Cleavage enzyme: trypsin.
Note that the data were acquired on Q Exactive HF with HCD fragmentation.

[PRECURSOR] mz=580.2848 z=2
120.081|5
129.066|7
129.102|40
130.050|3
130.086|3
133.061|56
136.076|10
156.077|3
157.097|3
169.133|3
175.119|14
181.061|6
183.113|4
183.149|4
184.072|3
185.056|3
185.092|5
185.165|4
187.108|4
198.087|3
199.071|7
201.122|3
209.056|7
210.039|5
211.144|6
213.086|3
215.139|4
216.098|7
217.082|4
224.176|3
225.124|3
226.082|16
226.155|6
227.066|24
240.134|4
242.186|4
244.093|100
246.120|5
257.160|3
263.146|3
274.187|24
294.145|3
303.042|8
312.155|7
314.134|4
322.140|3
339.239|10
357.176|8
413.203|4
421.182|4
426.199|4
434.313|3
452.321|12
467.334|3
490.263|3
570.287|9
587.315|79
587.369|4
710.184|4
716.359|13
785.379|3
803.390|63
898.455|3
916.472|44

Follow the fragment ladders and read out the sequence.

The precursor ion (m/z 580.2848, charge 2+) has a neutral mass of 1158.555 Da.

y ladder, read from the C-terminal end, beginning with water plus a proton (19.018):
y1 175.119: +156.101 = R
y2 274.187: +99.068 = V
y4 490.263: +216.076 = possibly C + L/I, or D + T, or E + S (order not shown)
y5 587.315: +97.052 = P
y6 716.359: +129.044 = E
y7 803.390: +87.031 = S
y8 916.472: +113.082 = L/I
Last y ion to MH+: 243.09 = possibly D + Q, or E + N, or G + W (order not shown)

b ions: N-terminus first, starting mass one proton (1.007):
b2 244.093: +243.086 = possibly D + Q, or E + N, or G + W (order not shown)
b3 357.176: +113.083 = L/I

The steps fix [243.086 Da]LSEP[216.076 Da]VR, where a mass stands for residues that they leave open. L is written for L/I.

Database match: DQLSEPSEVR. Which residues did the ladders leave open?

DQ accounts for the 243.086 gap (calc. 243.086).
SE accounts for the 216.076 gap (calc. 216.075).
The peptide's calculated mass is 1158.552 Da.

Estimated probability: 99%
Fragment assignments:
* 244.093 = b2
* 587.315 = y5
* 803.390 = y7
* 916.472 = y8
* 227.066 = b2-NH3
* 274.187 = y2
* 226.082 = b2-H2O
* 175.119 = y1
* 716.359 = y6
* 570.287 = y5-NH3
* 357.176 = b3
* 199.071 = internal SE-H2O
* 216.098 = a2
* 185.092 = internal PS
* 217.082 = internal SE
* 413.203 = internal PSEV
* 183.113 = internal LS-H2O
* 314.134 = internal SEP
* 426.199 = b4-H2O
* 201.122 = internal LS
* 898.455 = y8-H2O
* 785.379 = y7-H2O
* 490.263 = y4
* 257.160 = y2-NH3
* 157.097 = internal PS-CO